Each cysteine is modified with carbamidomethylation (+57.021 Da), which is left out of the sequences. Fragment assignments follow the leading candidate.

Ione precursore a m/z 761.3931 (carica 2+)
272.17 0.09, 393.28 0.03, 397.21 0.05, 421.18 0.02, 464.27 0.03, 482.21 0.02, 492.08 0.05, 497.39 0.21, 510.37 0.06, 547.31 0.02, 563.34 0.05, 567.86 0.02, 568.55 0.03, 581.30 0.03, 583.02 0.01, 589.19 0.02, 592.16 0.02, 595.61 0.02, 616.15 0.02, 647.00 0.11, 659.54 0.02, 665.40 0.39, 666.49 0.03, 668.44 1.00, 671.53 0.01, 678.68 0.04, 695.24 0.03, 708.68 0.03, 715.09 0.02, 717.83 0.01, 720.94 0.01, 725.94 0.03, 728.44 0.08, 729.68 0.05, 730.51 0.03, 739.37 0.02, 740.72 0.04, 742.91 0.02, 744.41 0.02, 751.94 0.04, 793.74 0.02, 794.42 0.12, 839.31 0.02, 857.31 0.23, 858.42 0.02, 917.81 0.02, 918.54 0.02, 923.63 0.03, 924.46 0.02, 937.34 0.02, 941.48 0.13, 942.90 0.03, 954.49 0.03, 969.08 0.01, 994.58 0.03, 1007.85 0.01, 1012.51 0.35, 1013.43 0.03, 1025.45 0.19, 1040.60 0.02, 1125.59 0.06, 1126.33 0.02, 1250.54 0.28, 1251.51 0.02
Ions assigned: 272.17 [y2]; 397.21 [b4]; 497.39 [y4]; 510.37 [b5]; 581.30 [b6]; 665.40 [y6]; 666.49 [y6 iso1]; 668.44 [y12++]; 728.44 [b7]; 794.42 [y7]; 857.31 [b8]; 858.42 [b8 iso1]; 941.48 [y8]; 954.49 [b9]; 994.58 [y9-H2O]; 1012.51 [y9]; 1013.43 [y9 iso1]; 1025.45 [b10]; 1125.59 [y10]; 1250.54 [b12]; 1251.51 [b12 iso1]
Rank 1: DAPLLAM[Oxidation]EPAPQPR - 0.99
Mods: oxidation on M7
Calculated monoisotopic mass: 1520.7657 Da
Error: +3.9 ppm
Cleavages seen: 9 of 13
Observed mass: 1520.772 Da
Stretches of unproven order: D1-A2, P3-L4, P11-Q12, P13-R14

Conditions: Sample organism: Trypanosoma brucei. The study examines whether the Trypanosoma brucei zinc-finger protein UMSBP2 acts as a chromatin remodeler. Proteins binding UMSBP2 were captured from cell lysate on an affinity column carrying UMSBP2, eluted with high salt, separated by SDS-PAGE, and gel bands were identified by LC-MS/MS. Recorded for this sample: material: cell lysate; treatment: affinity pull-down with TbUMSBP2 bait; extract: high-salt eluate, SDS-PAGE gel band, tryptic digest. The digest was prepared with trypsin. Spectra from LTQ Orbitrap, fragmentation method CID. Fragment masses are of low resolution, good to about 0.5 m/z.